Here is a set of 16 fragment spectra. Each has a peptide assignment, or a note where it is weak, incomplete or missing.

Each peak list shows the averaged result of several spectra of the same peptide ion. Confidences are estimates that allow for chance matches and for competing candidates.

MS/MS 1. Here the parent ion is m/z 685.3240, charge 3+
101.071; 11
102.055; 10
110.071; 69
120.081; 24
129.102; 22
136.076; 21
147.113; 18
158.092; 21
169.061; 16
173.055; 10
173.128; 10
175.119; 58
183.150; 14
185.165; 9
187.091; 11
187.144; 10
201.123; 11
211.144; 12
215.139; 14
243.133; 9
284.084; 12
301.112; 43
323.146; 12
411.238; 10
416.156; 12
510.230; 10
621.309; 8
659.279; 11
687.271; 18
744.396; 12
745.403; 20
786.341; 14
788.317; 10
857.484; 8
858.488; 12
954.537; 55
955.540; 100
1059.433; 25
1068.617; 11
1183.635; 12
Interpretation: DGVDYHVSADLTGQANHLAA (90%)
Labelled peaks:
immonium Q 101.071
immonium H 110.071
immonium Y 136.076
b2 173.055
int(ANH) 323.146
y4 411.238
int(DYH) 416.156
a6 659.279
b6 687.271
b7 786.341
b10 1059.433

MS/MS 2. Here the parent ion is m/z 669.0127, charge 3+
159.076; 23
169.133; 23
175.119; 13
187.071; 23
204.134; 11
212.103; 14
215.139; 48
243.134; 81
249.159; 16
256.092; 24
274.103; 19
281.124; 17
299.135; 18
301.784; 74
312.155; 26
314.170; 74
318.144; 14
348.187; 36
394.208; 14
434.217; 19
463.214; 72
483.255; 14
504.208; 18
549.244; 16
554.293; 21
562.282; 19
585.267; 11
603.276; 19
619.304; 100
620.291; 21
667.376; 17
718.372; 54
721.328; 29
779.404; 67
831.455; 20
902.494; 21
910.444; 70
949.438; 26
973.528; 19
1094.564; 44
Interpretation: DASFTVPGGSIAALVGVN[+0.9840]GSGK (99%)
Labelled peaks:
a2 159.076
b2 187.071
y2 204.134
int(PGG) 212.103
b3-H2O 256.092
b3 274.103
int(PGGS) 299.135
y4 348.187
y5 463.214
int(PGGSIA) 483.255
b5-H2O 504.208
y6 562.282
b6-H2O 603.276
y7 619.304
y8 718.372
y9 831.455
y10 902.494
y11 973.528

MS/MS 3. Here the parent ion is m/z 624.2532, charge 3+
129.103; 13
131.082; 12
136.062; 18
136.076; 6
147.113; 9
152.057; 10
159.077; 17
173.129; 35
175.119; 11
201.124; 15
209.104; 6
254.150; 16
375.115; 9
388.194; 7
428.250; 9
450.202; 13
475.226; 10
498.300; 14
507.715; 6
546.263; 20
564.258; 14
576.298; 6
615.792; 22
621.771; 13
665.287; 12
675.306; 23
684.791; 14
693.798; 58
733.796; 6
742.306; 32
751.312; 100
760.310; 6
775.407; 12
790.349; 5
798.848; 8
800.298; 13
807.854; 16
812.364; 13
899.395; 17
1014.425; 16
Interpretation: ASIDGSDLDSH[+79.9663]EASSGSR (60%) / something unlisted (40%)
Labelled peaks:
a2 131.082
b2 159.077
y1 175.119
b3-H2O 254.150
int(DGSD) 375.115
y4-H2O 388.194
y5-H2O 475.226
y6-H2O 546.263
y6 564.258
y7-H2O 675.306
y14-H2O++ 733.796
y15++ 800.298

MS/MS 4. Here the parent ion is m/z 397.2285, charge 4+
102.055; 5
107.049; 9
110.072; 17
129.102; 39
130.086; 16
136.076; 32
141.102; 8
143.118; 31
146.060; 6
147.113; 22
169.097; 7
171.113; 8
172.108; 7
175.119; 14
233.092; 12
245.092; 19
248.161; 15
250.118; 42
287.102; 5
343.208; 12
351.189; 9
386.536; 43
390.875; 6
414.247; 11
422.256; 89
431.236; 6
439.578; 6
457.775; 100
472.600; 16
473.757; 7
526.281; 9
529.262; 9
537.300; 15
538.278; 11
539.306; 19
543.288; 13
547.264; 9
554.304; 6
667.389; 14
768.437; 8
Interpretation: AVVDKHALLAHQQR (90%)
Labelled peaks:
immonium H 110.072
a2 143.118
b2 171.113
y1 175.119
y3 431.236
y11+++ 439.578
y12+++ 472.600
y9++ 537.300

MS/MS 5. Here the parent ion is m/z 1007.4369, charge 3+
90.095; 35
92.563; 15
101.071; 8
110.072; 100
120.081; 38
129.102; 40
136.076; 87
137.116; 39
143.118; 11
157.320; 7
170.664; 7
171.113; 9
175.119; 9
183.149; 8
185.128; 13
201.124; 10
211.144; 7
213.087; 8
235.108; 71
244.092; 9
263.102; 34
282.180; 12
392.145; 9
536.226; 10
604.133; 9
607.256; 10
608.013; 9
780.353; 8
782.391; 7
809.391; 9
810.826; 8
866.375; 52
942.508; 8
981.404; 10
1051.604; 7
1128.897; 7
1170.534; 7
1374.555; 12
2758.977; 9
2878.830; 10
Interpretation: DFELN[+0.9840]GGIRLDN[+0.9840]YHTEYDSATACGGSGR (90%)
Labelled peaks:
immonium H 110.072
immonium F 120.081
immonium Y 136.076
int(GI-CO) 143.118
int(GI) 171.113
y1 175.119
a2 235.108
b2 263.102
b3 392.145
y6 536.226
y7 607.256
y10 866.375
y11 981.404
y14 1374.555

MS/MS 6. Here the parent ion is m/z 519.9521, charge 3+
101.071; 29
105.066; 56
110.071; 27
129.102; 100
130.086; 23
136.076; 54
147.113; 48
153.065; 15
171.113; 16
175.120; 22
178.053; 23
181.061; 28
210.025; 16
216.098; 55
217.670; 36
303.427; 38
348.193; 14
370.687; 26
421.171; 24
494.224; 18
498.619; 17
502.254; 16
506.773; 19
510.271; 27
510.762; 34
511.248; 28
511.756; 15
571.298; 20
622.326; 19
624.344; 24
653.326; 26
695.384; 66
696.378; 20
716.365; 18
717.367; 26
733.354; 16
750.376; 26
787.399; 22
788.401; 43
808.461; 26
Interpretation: AREVPAAIQKAM[+15.9949]EK (90%)
Labelled peaks:
immonium Q 101.071
y1-H2O 129.102
y1-NH3 130.086
y1 147.113
b7++ 348.193
y4 494.224
prec-CH4SO+++ 498.619
y5 622.326
b6 624.344
b7 695.384
b7 isotope 696.378
y6-NH3 733.354
y6 750.376
b8 808.461

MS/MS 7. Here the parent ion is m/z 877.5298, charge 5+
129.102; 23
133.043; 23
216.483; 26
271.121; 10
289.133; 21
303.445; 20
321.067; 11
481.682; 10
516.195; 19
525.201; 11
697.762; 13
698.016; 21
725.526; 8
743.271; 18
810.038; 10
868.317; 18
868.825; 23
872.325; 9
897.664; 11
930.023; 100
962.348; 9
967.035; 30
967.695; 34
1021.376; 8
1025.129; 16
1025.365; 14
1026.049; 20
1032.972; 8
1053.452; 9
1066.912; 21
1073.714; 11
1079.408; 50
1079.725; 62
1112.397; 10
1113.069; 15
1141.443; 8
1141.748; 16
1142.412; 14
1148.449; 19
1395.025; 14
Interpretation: C[+57.0215]KPQC[+57.0215]C[+57.0215]QSVC[+57.0215]C[+57.0215]QPTC[+57.0215]C[+57.0215]HPSC[+57.0215]C[+57.0215]ISSC[+57.0215]C[+57.0215]RPSC[+57.0215]C[+57.0215]VSR (60%) / something unlisted (40%)
Labelled peaks:
a1 133.043
b2-H2O 271.121
b2 289.133
int(C[+57.0215]C[+57.0215]) 321.067
b7++ 481.682
b8-H2O++ 516.195
b8++ 525.201
y21+++ 897.664
y22+++ 930.023
b7 962.348
y24+++ 1026.049
y17++ 1066.912
y25+++ 1079.408
y25+++ isotope 1079.725
y26+++ 1112.397
y27+++ 1141.443
b9 1148.449

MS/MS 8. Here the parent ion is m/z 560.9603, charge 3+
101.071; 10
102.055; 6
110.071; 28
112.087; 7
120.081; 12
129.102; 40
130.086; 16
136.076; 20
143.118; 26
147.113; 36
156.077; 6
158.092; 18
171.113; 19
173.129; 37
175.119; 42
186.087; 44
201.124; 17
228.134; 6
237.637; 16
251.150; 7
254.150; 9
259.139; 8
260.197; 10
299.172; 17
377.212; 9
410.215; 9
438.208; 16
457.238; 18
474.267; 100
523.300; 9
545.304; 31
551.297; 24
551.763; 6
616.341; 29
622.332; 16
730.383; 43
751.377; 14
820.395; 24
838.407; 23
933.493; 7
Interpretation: ATQHLAESINAAPTTR (99%)
Labelled peaks:
immonium Q 101.071
immonium E 102.055
immonium H 110.071
immonium R-NH3 112.087
y1-NH3 158.092
int(SI-CO) 173.129
y1 175.119
int(NA) 186.087
int(SI) 201.124
int(IN) 228.134
y4++ 237.637
int(HL) 251.150
y2-NH3 259.139
int(INA) 299.172
y3 377.212
a4 410.215
b4 438.208
y4-NH3 457.238
y4 474.267
a5 523.300
y5 545.304
b5 551.297
y6 616.341
b6 622.332
y7 730.383
b7 751.377
b8-H2O 820.395
b8 838.407

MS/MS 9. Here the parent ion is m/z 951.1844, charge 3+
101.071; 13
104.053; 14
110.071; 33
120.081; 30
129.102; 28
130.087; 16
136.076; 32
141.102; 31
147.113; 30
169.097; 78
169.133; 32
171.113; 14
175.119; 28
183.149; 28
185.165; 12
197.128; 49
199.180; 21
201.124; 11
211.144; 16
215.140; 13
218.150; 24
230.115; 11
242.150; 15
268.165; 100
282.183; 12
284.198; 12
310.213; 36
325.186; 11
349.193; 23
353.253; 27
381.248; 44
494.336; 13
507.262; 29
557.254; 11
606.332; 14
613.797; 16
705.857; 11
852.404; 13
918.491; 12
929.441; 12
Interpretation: APVIIAGTPGTFTHAGTENLLALVSAMAK (90%)
Labelled peaks:
immonium M 104.053
immonium H 110.071
immonium F 120.081
y1-H2O 129.102
y1-NH3 130.087
a2 141.102
y1 147.113
b2 169.097
int(PV-CO) 169.133
int(PV) 197.128
y2-NH3 201.124
y2 218.150
int(AGT) 230.115
int(IAG) 242.150
b3 268.165
int(ALV) 284.198
int(PVI) 310.213
y3 349.193
a4 353.253
b4 381.248
b5 494.336
y5 507.262
y6 606.332

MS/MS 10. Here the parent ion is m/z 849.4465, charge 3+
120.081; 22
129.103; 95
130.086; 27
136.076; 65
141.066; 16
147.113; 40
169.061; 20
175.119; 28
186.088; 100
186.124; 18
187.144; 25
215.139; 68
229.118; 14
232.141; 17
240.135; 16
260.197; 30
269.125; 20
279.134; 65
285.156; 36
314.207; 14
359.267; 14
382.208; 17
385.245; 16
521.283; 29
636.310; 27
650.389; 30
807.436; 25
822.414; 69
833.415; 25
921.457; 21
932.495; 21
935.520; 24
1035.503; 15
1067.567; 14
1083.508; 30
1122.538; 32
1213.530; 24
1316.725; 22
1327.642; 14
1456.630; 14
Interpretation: ANVESGKEWTKPGNLIGN[+0.9840]GAYVLK (90%)
Labelled peaks:
y1-H2O 129.103
y1-NH3 130.086
immonium Y 136.076
y1 147.113
b2-NH3 169.061
b2 186.088
int(GK) 186.124
int(VE) 229.118
y2 260.197
int(PGN) 269.125
b3 285.156
y3 359.267
int(PGNL) 382.208
y6 650.389
y9 935.520
y13 1316.725

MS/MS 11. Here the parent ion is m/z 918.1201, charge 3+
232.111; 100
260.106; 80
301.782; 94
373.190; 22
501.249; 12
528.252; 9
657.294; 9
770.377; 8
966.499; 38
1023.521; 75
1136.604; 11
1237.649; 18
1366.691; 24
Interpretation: C[+57.0215]VIQVDDVDTAAVETLGPVLESHER (90%)
Labelled peaks:
a2 232.111
b2 260.106
b3 373.190
b4 501.249
y4 528.252
y5 657.294
y6 770.377
y8 966.499
y9 1023.521
y10 1136.604
y11 1237.649
y12 1366.691

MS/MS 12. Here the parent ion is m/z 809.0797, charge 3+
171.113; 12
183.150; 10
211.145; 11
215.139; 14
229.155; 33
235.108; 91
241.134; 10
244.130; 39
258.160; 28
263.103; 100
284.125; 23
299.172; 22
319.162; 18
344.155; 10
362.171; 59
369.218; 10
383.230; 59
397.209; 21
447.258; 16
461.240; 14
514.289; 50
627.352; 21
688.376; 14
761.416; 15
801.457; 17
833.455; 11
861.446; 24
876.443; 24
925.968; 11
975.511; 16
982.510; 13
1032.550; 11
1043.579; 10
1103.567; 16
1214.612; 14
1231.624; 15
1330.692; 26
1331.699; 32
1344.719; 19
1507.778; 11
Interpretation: DFVVLTGN[+0.9840]AYLQQVDSNIKGDK (99%)
Labelled peaks:
int(LT) 215.139
a2 235.108
y2-H2O 244.130
b2 263.103
y3 319.162
b3 362.171
y4 447.258
b4 461.240
y7 761.416
y8 876.443
y9 975.511
y10 1103.567
y11-NH3 1214.612
y11 1231.624
y12 1344.719
y13 1507.778

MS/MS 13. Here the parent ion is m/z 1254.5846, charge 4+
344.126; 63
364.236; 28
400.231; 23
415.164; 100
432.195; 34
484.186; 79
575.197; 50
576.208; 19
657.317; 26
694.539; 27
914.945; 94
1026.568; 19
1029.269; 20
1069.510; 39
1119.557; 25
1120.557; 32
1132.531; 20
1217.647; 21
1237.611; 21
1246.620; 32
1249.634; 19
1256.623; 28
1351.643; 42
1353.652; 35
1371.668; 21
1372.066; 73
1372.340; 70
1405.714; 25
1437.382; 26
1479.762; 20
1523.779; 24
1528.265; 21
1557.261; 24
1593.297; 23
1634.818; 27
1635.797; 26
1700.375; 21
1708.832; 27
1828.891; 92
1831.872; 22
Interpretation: C[+39.9949]TVAC[+57.0215]MPVPIEEASAFGVMAVDEN[+0.9840]DKIIEFVEKPANPPSMPNDPSK (60%) / something unlisted (40%)
Labelled peaks:
b3 344.126
b4 415.164
int(TVAC[+57.0215]) 432.195
b5 575.197
b5 isotope 576.208
y6 657.317
y10 1069.510
y13 1351.643
y40+++ 1437.382
y14 1479.762
y28++ 1557.261
y31++ 1708.832

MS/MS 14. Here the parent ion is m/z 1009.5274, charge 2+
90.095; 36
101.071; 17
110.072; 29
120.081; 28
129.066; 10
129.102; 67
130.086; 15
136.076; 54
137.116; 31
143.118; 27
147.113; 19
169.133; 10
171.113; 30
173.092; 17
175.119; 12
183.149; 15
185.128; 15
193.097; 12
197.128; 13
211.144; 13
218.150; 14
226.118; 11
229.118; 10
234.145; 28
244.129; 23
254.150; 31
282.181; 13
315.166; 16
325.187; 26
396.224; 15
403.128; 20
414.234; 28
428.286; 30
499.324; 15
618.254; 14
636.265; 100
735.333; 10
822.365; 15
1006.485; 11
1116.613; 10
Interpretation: AVTAAVEELKALSVPCSDSK (90%)
Labelled peaks:
y1-H2O 129.102
y1-NH3 130.086
a2 143.118
y1 147.113
int(VP-CO) 169.133
b2 171.113
int(TA) 173.092
int(AL) 185.128
int(VP) 197.128
int(TAA-H2O) 226.118
int(VE) 229.118
y2 234.145
int(TAA) 244.129
b3-H2O 254.150
b4-H2O 325.187
b5-H2O 396.224
int(PCSD) 403.128
b5 414.234
y6-H2O 618.254
y6 636.265
y7 735.333
y8 822.365
y10 1006.485

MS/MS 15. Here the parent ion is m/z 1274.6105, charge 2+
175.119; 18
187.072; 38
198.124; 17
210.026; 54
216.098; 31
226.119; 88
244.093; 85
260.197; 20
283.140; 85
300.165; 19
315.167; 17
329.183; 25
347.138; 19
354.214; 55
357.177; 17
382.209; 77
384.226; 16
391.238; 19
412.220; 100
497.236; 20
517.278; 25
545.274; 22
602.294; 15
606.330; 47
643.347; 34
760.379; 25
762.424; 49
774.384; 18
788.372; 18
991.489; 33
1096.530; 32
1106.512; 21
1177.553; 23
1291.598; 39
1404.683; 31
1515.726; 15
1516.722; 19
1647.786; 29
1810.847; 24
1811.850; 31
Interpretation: DAGIPQGVYGWLNADNDGVSQMIK (99%)
Labelled peaks:
b2 187.072
a3 216.098
b3 244.093
y2 260.197
int(PQG) 283.140
int(VSQ) 315.167
a4 329.183
int(SQM) 347.138
b4 357.177
int(PQGV) 382.209
y3 391.238
int(PQGVY) 545.274
int(PQGVYG) 602.294
y5 606.330
y7 762.424
y9 991.489
y20++ 1096.530
y10 1106.512
y11 1177.553
y12 1291.598
y13 1404.683
y15 1647.786
y16 1810.847
y16 isotope 1811.850

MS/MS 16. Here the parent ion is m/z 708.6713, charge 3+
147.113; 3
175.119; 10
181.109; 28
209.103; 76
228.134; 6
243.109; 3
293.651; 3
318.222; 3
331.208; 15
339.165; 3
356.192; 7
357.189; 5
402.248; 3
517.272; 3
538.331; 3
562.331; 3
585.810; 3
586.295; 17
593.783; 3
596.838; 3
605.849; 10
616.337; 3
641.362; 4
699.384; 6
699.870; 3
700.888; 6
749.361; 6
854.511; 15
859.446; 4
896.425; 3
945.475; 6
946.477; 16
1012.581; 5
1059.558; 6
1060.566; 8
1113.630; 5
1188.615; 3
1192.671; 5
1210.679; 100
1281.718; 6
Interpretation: ATTHVGVTASSDTFYPGQER (60%) / something unlisted (40%)
Labelled peaks:
y1 175.119
y5++ 293.651
y5 586.295
y6 749.361
y7 896.425

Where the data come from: The material is from Escherichia coli. Dissociation method: HCD.